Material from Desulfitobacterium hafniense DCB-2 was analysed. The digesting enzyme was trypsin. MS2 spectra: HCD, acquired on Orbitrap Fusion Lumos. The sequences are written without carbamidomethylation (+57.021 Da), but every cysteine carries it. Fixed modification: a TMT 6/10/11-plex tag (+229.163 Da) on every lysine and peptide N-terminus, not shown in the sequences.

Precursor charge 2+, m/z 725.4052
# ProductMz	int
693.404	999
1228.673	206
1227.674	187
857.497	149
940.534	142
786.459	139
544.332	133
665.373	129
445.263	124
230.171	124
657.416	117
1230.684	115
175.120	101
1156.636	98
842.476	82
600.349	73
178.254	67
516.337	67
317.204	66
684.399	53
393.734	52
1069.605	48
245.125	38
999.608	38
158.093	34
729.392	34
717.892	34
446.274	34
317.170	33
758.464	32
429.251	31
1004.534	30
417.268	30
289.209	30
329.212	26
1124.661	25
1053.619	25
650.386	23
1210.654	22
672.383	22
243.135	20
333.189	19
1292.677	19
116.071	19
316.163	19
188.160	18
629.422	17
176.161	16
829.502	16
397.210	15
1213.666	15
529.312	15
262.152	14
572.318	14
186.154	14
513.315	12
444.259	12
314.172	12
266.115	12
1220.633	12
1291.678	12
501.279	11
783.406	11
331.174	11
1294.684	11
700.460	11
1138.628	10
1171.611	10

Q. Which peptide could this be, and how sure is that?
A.
1. SQVLEAM(+15.99)IASR (very high)

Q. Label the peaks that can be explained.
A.
158.09,y1-NH3
175.12,y1
230.17,cleaved tag
245.13,y2-NH3
262.15,y2
289.21,a1
314.17,internal-LEA
316.16,y3-NH3
317.20,b1
333.19,y3
417.27,a2
429.25,y4-NH3
445.26,b2
446.27,y4
516.34,a3
529.31,y5-CH4SO
544.33,b3
600.35,y6-CH4SO
629.42,a4
657.42,b4
693.40,parent-CH4SO²⁺
729.39,y7-CH4SO
758.46,a5
786.46,b5
829.50,a6
842.48,y8-CH4SO
857.50,b6
940.53,b7-CH4SO
1004.53,b7
1053.62,b8-CH4SO
1069.61,y10-CH4SO
1124.66,b9-CH4SO

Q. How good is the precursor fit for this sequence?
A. Compared with the calculated m/z (725.4003), the error amounts to +6.8 ppm.

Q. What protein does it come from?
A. peptidylprolyl isomerase (Dhaf_0132, B8FZB8), residues 75 to 85.